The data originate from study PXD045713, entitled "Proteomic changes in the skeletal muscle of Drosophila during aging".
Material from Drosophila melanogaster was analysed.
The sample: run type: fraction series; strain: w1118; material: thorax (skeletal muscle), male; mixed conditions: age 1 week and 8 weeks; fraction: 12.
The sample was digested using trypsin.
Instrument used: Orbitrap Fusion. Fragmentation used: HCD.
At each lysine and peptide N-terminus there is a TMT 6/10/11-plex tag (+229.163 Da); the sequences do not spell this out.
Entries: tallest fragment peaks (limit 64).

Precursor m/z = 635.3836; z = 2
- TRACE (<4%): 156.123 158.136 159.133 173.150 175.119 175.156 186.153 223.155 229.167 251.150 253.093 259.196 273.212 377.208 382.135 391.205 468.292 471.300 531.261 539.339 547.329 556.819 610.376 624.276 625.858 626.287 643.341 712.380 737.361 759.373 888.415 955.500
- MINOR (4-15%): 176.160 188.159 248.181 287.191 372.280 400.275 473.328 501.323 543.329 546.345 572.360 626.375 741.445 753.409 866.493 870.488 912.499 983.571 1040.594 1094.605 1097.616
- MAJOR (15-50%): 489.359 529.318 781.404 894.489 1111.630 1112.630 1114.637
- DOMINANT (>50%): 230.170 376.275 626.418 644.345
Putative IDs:
#1 GLEDHIK (very high, 99%)
Calculated monoisotopic mass: 1268.7494 Da
Matched intensity: 67%
Annotated peaks: 376.275 -> y1, 489.359 -> y2, 626.418 -> y3, 741.445 -> y4, 870.488 -> y5, 983.571 -> y6, 287.191 -> b1, 400.275 -> b2, 529.318 -> b3, 644.345 -> b4, 781.404 -> b5, 391.205 -> b5++, 894.489 -> b6, 259.196 -> a1, 372.280 -> a2, 501.323 -> a3, 753.409 -> a5, 866.493 -> a6, 626.375 -> precursor-H2O++, 223.155 -> internal-HI-CO, 251.150 -> internal-HI, 253.093 -> internal-DH, 382.135 -> internal-EDH, 230.170 -> tag ion